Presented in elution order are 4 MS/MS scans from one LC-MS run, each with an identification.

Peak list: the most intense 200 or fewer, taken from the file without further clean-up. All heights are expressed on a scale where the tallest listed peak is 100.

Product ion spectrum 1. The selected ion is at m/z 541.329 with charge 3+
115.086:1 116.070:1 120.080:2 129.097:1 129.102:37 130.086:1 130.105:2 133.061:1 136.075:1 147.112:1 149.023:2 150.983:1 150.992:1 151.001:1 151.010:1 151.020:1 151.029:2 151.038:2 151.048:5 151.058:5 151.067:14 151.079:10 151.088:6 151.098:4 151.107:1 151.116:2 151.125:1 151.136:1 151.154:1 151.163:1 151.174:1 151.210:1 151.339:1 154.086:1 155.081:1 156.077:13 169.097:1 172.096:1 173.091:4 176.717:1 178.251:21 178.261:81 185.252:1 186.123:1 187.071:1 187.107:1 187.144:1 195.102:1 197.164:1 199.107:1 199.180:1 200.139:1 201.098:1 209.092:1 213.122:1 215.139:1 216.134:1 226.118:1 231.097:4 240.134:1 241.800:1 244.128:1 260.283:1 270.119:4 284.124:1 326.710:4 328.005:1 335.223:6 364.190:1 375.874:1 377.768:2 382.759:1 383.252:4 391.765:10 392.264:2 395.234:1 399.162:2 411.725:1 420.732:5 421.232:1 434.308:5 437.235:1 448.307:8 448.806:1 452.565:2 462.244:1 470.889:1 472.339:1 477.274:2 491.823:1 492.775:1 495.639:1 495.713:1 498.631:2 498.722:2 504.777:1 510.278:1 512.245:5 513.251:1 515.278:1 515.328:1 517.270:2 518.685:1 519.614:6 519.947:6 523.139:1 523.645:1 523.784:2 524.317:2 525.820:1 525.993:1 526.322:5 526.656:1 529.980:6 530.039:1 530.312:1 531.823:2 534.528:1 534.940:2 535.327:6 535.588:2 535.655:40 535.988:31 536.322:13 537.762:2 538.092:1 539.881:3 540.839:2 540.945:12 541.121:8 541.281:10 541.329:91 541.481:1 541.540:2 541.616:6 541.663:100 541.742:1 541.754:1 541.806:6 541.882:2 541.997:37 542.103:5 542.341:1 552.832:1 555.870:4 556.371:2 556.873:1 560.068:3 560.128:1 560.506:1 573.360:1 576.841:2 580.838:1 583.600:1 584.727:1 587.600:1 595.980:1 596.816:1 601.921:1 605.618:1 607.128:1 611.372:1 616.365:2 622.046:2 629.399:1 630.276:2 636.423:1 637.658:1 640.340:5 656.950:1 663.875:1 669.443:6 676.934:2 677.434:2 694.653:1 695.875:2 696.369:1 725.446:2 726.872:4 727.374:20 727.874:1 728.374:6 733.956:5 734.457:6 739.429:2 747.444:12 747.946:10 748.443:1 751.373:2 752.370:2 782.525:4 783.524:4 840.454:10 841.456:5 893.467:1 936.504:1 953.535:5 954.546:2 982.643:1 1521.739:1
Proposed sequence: KGKNIKIISKIENH
Confidence: very high, 99%
Intensity explained: 40%
Ions assigned: y1 at 156.077, b2-NH3 at 169.097, b2 at 186.123, y2 at 270.119, b6-NH3(2+) at 326.710, b6(2+) at 335.223, y6(2+) at 364.190, b7-H2O(2+) at 382.759, b7-NH3(2+) at 383.252, b7(2+) at 391.765, b7(2+) isotope at 392.264, y3 at 399.162, y7-H2O(2+) at 411.725, y7(2+) at 420.732, y7(2+) isotope at 421.232, b8(2+) at 448.307, b8(2+) isotope at 448.806, y8(2+) at 477.274, b9(2+) at 491.823, y13(3+) at 498.631, y4 at 512.245, y4 isotope at 513.251, b5-NH3 at 524.317, prec-H2O(3+) at 535.327, prec-NH3(3+) at 535.655, prec-NH3(3+) isotope at 535.988, prec-NH3(3+) 2nd isotope at 536.322, prec(3+) at 541.329, b10(2+) at 555.870, b10(2+) isotope at 556.371, b10(2+) 2nd isotope at 556.873, y5 at 640.340, b6 at 669.443, b12(2+) at 676.934, b12(2+) isotope at 677.434, b13-NH3(2+) at 725.446, y6 at 727.374, y6 isotope at 728.374, b13(2+) at 733.956, b13(2+) isotope at 734.457, y13(2+) at 747.444, y13(2+) isotope at 747.946, y13(2+) 2nd isotope at 748.443, b7 at 782.525, b7 isotope at 783.524, y7 at 840.454, y7 isotope at 841.456, y8 at 953.535, y8 isotope at 954.546, b9 at 982.643

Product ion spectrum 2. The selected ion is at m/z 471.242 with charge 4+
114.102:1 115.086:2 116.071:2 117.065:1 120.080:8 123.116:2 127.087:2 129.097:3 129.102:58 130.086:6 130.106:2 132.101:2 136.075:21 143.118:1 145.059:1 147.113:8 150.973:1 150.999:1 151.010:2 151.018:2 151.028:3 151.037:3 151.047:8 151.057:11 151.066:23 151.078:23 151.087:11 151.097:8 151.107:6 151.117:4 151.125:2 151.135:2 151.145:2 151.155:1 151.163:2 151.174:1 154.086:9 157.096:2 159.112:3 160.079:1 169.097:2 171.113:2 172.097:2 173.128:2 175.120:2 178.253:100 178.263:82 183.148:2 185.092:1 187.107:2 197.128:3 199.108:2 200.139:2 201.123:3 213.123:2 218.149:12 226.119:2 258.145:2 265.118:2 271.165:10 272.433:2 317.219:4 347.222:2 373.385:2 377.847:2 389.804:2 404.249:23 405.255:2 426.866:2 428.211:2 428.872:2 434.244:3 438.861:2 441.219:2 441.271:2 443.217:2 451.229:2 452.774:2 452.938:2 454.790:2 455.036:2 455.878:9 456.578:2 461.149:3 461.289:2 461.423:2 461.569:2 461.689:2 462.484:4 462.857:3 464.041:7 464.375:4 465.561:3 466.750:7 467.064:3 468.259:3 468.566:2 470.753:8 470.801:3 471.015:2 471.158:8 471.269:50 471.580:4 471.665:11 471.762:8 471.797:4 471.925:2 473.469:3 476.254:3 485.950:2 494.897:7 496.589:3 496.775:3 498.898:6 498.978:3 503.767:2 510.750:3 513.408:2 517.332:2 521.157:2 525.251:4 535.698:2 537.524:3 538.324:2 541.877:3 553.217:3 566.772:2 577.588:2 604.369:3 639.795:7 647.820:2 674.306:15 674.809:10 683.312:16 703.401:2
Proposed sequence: YEKGRNHYTESISVAK
Confidence: high, 90%
Intensity explained: 32%
Ions assigned: y1-H2O at 129.102, y1-NH3 at 130.086, y1-H2O isotope at 130.106, Imm-Y at 136.075, y1 at 147.113, y3(2+) at 159.112, y2-H2O at 200.139, y2-NH3 at 201.123, y2 at 218.149, int SVA at 258.145, a2 at 265.118, y3 at 317.219, y4 at 404.249, y4 isotope at 405.255, b10(3+) at 426.866, b7(2+) at 443.217, b11(3+) at 455.878, int EKGR at 471.269, y5 at 517.332, y6 at 604.369, b10(2+) at 639.795, b11-H2O(2+) at 674.306, b11-H2O(2+) isotope at 674.809, b11(2+) at 683.312

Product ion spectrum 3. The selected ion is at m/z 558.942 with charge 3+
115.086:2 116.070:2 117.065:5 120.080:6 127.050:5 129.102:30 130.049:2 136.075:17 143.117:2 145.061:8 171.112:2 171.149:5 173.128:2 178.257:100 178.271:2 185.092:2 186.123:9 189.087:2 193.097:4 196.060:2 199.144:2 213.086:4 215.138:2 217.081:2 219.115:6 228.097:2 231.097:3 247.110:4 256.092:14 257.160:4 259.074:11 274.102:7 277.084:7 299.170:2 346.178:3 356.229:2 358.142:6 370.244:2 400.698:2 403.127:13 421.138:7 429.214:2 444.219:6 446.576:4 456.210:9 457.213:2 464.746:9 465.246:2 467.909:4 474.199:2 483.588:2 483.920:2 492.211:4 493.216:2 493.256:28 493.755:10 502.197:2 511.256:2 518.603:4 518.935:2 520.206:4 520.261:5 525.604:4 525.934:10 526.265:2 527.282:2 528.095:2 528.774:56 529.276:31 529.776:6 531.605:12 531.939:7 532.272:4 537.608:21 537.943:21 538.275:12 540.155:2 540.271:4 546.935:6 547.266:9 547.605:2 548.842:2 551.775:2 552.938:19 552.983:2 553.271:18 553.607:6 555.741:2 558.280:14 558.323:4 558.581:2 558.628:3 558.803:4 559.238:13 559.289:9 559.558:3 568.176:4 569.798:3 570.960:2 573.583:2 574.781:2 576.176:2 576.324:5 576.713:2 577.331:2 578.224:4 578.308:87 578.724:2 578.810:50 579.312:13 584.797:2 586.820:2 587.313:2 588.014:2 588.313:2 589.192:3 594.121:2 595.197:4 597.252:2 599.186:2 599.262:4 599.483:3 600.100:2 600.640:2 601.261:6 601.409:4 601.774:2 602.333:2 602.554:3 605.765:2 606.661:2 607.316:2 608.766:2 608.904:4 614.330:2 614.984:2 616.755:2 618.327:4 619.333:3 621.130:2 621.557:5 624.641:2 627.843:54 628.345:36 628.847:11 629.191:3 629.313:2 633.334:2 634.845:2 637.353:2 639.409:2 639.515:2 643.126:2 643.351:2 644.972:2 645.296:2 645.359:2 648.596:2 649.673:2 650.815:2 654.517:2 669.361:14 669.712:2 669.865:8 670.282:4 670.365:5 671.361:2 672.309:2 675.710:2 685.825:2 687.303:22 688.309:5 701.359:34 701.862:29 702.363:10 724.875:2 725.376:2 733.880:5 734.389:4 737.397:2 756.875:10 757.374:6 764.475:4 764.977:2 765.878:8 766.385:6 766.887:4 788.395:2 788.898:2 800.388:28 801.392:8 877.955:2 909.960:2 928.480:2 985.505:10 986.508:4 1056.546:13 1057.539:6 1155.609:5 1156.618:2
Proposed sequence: GSEM[Oxidation]VVAGKLQDRGPD
Confidence: very high, 99%
Intensity explained: 65%
Ions assigned: a2 at 117.065, b2-H2O at 127.050, int VA-CO at 143.117, b2 at 145.061, int VA at 171.112, int VV-CO at 171.149, int GK at 186.123, int SE-CO at 189.087, int VV at 199.144, y2-H2O at 213.086, int SE at 217.081, int M[Oxidation]V-CO at 219.115, y2 at 231.097, int M[Oxidation]V at 247.110, b3-H2O at 256.092, int AGK at 257.160, int EM[Oxidation]-H2O at 259.074, b3 at 274.102, int EM[Oxidation] at 277.084, int M[Oxidation]VV at 346.178, int VAGK at 356.229, int KLQ at 370.244, y7(2+) at 400.698, b4-H2O at 403.127, b4 at 421.138, b9-H2O(2+) at 429.214, y4 at 444.219, b5-CH4SO at 456.210, int QDRG at 457.213, y8(2+) at 464.746, y8(2+) isotope at 465.246, y13(3+) at 467.909, a5 at 492.211, a5 isotope at 493.216, y9(2+) at 493.256, y9(2+) isotope at 493.755, b5-H2O at 502.197, b5 at 520.206, y10-NH3(2+) at 520.261, y10(2+) at 528.774, y10(2+) isotope at 529.276, y10(2+) 2nd isotope at 529.776, prec-CH4SO(3+) at 537.608, prec-CH4SO(3+) isotope at 537.943, prec-CH4SO(3+) 2nd isotope at 538.275, prec-H2O(3+) at 552.938, prec-H2O(3+) isotope at 553.271, prec-H2O(3+) 2nd isotope at 553.607, y11-NH3(2+) at 569.798, y11(2+) at 578.308, y11(2+) isotope at 578.810, y11(2+) 2nd isotope at 579.312, b6-H2O at 601.261, y12(2+) at 627.843, y12(2+) isotope at 628.345, y12(2+) 2nd isotope at 628.847, y13-CH4SO(2+) at 669.361, y13-CH4SO(2+) isotope at 669.865, y6-NH3 at 670.282, y13-CH4SO(2+) 2nd isotope at 670.365, y6 at 687.303, y6 isotope at 688.309, y13(2+) at 701.359, y13(2+) isotope at 701.862, y13(2+) 2nd isotope at 702.363, y14-CH4SO(2+) at 733.880, y14-H2O(2+) at 756.875, y14-H2O(2+) isotope at 757.374, y14(2+) at 765.878, y14(2+) isotope at 766.385, y14(2+) 2nd isotope at 766.887, y7 at 800.388, y7 isotope at 801.392, y8 at 928.480, y9 at 985.505, y9 isotope at 986.508, y10 at 1056.546, y11 at 1155.609, y11 isotope at 1156.618

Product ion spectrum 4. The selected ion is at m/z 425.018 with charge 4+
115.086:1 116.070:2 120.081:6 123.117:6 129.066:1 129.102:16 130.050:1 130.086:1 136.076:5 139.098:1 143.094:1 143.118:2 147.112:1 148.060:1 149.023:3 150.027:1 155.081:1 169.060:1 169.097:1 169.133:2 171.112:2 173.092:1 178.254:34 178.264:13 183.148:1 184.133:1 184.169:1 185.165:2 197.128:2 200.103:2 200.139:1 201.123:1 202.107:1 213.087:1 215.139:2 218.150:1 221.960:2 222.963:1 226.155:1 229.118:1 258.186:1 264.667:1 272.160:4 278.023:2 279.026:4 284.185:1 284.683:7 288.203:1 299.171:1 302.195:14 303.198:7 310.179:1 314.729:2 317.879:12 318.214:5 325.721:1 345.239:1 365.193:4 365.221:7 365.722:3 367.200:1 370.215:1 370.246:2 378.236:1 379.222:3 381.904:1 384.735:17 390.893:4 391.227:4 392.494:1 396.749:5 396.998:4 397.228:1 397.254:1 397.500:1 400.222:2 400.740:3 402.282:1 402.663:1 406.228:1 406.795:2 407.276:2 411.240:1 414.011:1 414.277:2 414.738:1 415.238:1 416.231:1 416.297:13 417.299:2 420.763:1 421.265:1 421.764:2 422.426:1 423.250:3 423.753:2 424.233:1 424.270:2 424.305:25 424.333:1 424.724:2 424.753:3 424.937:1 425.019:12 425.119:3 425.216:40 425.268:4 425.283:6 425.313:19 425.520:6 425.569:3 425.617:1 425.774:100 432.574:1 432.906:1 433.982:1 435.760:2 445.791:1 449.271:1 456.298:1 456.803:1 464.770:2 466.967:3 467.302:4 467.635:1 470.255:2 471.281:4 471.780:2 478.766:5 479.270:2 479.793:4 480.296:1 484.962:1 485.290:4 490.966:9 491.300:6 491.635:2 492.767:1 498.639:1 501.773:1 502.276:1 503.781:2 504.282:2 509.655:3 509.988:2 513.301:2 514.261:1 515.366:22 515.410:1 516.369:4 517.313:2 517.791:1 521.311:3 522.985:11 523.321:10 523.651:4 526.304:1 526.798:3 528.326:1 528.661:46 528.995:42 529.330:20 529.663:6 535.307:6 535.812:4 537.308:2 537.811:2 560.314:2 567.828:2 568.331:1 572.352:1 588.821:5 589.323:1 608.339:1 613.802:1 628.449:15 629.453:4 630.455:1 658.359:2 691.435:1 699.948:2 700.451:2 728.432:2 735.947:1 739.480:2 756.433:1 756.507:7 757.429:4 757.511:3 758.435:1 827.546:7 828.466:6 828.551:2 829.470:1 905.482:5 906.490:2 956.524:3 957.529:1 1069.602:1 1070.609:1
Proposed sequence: IGQKRSTVAQLVKRL
Confidence: very high, 99%
Intensity explained: 33%
Ions assigned: a2 at 143.118, b2 at 171.112, y3-NH3(2+) at 200.139, y4(2+) at 258.186, int TVA at 272.160, y2 at 288.203, b3 at 299.171, y5(2+) at 314.729, y6-NH3(2+) at 370.246, y14(4+) at 396.749, y14(4+) isotope at 396.998, y7(2+) at 414.277, y3 at 416.297, y3 isotope at 417.299, prec-NH3(4+) at 420.763, prec(4+) at 425.019, prec(4+) isotope at 425.268, prec(4+) 2nd isotope at 425.520, b8(2+) at 435.760, y12(3+) at 466.967, y12(3+) isotope at 467.302, y12(3+) 2nd isotope at 467.635, b9(2+) at 471.281, b9(2+) isotope at 471.780, y13(3+) at 509.655, y13(3+) isotope at 509.988, y4 at 515.366, y4 isotope at 516.369, b10-H2O(2+) at 526.304, b10-NH3(2+) at 526.798, y14(3+) at 528.661, y14(3+) isotope at 528.995, y14(3+) 2nd isotope at 529.330, y14(3+) 3rd isotope at 529.663, b10(2+) at 535.307, b10(2+) isotope at 535.812, y5 at 628.449, y5 isotope at 629.453, y5 2nd isotope at 630.455, y12-NH3(2+) at 691.435, y12(2+) at 699.948, y12(2+) isotope at 700.451, y6-NH3 at 739.480, y6 at 756.507, y6 isotope at 757.511, y7 at 827.546, y7 isotope at 828.551, b10 at 1069.602, b10 isotope at 1070.609

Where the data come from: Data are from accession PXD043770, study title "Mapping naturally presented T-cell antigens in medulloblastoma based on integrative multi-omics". The sample was prepared from Homo sapiens. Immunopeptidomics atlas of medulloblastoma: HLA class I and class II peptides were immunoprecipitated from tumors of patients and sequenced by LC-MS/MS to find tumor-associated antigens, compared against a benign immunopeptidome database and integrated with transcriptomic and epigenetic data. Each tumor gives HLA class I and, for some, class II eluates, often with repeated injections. Conditions of this sample: material: brain tumor tissue; clinical group: medulloblastoma; extract: HLA class II immunoprecipitation (Tü39 and L243). The peptides were measured without protease digestion. Run on Orbitrap Fusion Lumos, fragmented with HCD.